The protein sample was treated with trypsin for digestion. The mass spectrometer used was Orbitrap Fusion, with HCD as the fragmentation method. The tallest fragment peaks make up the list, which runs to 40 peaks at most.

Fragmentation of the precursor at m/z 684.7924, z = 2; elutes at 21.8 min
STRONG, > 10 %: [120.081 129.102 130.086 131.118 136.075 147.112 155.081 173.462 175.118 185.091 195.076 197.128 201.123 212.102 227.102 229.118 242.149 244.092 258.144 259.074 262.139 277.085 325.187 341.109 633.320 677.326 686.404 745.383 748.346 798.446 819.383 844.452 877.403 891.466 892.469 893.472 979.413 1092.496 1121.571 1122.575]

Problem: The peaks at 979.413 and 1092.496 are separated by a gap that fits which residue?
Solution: A difference of 113.083 is observed; it matches leucine or isoleucine (L/I), residue mass 113.084.

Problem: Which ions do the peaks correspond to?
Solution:
175.12: y1 +R
633.32: y5
748.35: y6 +D
819.38: y7 +A
979.41: y8 +C(cam)
1092.50: y9 +I
277.09: b2 +EM(ox)
259.07: b2-H2O

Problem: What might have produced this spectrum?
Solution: EM(ox)IC(cam)ADTVEER [99%]

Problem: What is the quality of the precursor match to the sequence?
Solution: The error is +0.4 ppm, given a calculated m/z of 684.7921.